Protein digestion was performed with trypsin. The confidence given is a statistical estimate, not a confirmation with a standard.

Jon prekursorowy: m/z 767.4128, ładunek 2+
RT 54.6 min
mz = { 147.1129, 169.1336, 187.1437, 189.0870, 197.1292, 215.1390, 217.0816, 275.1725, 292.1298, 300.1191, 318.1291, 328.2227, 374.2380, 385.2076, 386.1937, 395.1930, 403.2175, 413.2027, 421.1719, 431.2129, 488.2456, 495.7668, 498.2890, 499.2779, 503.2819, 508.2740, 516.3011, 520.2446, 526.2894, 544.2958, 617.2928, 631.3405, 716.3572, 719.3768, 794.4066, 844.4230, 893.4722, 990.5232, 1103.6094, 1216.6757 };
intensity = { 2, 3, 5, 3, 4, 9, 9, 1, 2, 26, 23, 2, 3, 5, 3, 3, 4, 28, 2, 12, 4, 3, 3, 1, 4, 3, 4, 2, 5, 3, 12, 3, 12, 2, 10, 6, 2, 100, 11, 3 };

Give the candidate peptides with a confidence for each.
SETLLPVYQEVQK
Est. probability: 99%
Other contenders: none in contention

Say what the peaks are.
147.1129 [y1] | 275.1725 [y2] | 374.2380 [y3] | 503.2819 [y4] | 631.3405 [y5] | 794.4066 [y6] | 893.4722 [y7] | 990.5232 [y8] | 495.7668 [y8²⁺] | 1103.6094 [y9] | 217.0816 [b2] | 318.1291 [b3] | 431.2129 [b4] | 544.2958 [b5] | 300.1191 [b3-H2O] | 413.2027 [b4-H2O] | 526.2894 [b5-H2O] | 189.0870 [a2] | 403.2175 [a4] | 516.3011 [a5] | 169.1336 [int. PV-CO] | 187.1437 [int. TL-CO] | 197.1292 [int. PV] | 215.1390 [int. TL] | 292.1298 [int. YQ] | 328.2227 [int. TLL] | 421.1719 [int. YQE] | 617.2928 [int. PVYQE] | 716.3572 [int. PVYQEV]

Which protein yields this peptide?
ATP citrate synthase (acl1, A0A8S8ZNB4), residues 106 to 118.

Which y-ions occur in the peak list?
y1, y2, y3, y4, y5, y6, y7, y8 and y9.